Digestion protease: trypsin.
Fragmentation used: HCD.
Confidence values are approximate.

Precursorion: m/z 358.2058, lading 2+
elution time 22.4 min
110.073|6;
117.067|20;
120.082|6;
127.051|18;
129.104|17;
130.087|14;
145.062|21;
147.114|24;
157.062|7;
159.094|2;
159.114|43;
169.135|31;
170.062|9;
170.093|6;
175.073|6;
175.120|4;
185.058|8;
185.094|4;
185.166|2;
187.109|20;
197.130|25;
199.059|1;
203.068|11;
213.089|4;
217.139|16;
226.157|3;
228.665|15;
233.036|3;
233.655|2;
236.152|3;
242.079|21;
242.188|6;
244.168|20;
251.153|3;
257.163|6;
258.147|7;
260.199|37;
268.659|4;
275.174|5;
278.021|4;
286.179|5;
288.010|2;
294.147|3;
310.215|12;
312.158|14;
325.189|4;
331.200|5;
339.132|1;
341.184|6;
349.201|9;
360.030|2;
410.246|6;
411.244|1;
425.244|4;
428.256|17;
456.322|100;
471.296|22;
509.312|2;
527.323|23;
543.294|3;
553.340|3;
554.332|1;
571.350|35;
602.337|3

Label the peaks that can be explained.
147.114 (y1 +K), 260.199 (y2 +L), 456.322 (y4 +PV), 228.665 (y4^2+), 571.350 (y5 +D), 286.179 (y5^2+), 145.062 (b2 +GS), 129.104 (y1-H2O), 130.087 (y1-NH3), 242.188 (y2-H2O), 553.340 (y5-H2O), 127.051 (b2-H2O), 242.079 (b3-H2O), 339.132 (b4-H2O), 117.067 (a2), 349.201 (prec-H2O^2+), 169.135 (internal-PV-CO), 175.073 (internal-SD-CO), 185.058 (internal-SD-H2O), 185.094 (internal-DP-CO), 197.130 (internal-PV), 203.068 (internal-SD), 213.089 (internal-DP), 310.215 (internal-PVL), 312.158 (internal-DPV), 425.244 (internal-DPVL)

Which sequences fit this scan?
GSDPVLK (85%); other (15%)

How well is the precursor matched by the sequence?
The computed m/z is 358.2029; the error is therefore +8.2 ppm.

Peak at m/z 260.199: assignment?
At m/z 260.199 the ion is y2, which denotes the last 2 residues (LK), charge 1+.

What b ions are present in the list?
b2.